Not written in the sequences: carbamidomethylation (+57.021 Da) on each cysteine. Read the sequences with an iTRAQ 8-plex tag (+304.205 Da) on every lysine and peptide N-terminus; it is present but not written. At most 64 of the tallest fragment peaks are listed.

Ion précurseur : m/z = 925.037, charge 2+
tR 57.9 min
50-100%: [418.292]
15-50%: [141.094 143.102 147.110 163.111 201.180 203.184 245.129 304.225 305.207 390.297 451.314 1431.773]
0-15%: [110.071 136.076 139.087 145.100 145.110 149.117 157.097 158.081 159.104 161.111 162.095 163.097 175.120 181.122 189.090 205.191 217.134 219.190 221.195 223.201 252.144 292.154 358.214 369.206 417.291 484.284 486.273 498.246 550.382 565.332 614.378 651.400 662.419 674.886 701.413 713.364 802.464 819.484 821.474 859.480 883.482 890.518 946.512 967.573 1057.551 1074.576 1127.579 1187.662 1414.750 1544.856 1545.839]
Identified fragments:
* 136.076 = Imm-Y
* 358.214 = int PFL
* 390.297 = a1
* 418.292 = b1
* 451.314 = y1
* 486.273 = int PFLQ
* 614.378 = y2
* 662.419 = b3
* 701.413 = y3
* 802.464 = y4
* 859.480 = y5
* 946.512 = y6
* 1057.551 = y7-NH3
* 1074.576 = y7
* 1187.662 = y8
* 1414.750 = y10-NH3
* 1431.773 = y10
Putative IDs:
  IPFLQSGTSYK, 0.99
Backbone bonds with an ion: 9 of 10; Stretches of unproven order: P2-F3

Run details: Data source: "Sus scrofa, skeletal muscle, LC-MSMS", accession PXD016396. organism=Sus scrofa domesticus. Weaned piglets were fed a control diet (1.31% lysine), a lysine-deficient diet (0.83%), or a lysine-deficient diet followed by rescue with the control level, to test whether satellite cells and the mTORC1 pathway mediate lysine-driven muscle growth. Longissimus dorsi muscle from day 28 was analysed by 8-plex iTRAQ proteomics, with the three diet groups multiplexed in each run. Muscle lysed in SDS/urea buffer with PMSF, reduced with TCEP, alkylated with iodoacetamide, trypsin digested, iTRAQ 8-plex labelled, pooled and fractionated; nano-LC-MS/MS on an Orbitrap instrument. Sample details: run type: fraction series; strain: Duroc x Landrace x Large White crossbred; material: longissimus dorsi skeletal muscle; multiplexed diets: control (1.31% lysine), lysine deficiency (0.83% lysine), lysine rescue, pooled reference; fraction: 12. Digested with trypsin. Instrument = Orbitrap Fusion; fragmentation = HCD.